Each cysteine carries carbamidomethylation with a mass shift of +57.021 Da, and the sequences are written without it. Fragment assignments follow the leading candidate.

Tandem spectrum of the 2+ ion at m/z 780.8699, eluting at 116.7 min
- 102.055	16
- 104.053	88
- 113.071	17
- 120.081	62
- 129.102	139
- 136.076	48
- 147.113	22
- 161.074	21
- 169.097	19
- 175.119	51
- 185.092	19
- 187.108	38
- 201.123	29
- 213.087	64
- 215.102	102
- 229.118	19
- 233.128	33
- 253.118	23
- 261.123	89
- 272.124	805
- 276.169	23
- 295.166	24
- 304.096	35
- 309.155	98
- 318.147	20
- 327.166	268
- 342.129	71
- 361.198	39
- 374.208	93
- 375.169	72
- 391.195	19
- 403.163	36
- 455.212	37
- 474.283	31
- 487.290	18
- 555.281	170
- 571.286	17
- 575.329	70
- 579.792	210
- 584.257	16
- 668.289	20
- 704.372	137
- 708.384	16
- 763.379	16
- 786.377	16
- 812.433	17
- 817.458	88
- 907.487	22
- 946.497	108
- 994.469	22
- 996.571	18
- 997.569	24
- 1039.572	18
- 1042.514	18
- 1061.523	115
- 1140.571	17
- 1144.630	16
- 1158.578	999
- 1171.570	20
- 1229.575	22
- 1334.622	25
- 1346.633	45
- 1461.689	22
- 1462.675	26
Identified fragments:
102.055: immonium E
104.053: immonium M
175.119: y1
185.092: int(PD-CO)
187.108: a2
213.087: int(PD)
215.102: b2
272.124: b3
304.096: int(DGM)
342.129: int(PDE)
361.198: y2
375.169: a4
403.163: b4
455.212: int(PDEI)
474.283: y3
575.329: y4
579.792: y9(2+)
584.257: int(PDEIE)
704.372: y5
817.458: y6
946.497: y7
1061.523: y8
1140.571: y9-H2O
1158.578: y9
1346.633: y11
Top hit: VDGMPDEIETLWR
Conf.: almost certain
Modifications: none; Calculated monoisotopic mass: 1559.7290 Da; Bonds covered: 11 of 12; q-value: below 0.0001; Neutral mass: 1559.725 Da

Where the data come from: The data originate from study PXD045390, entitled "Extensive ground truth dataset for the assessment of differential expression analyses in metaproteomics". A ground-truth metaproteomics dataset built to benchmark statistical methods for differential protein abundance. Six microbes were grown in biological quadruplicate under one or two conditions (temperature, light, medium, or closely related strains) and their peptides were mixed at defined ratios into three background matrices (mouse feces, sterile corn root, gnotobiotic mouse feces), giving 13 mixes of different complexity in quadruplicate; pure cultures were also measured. The sample was digested using trypsin. Note that the data were acquired on Orbitrap Exploris 480 with HCD fragmentation.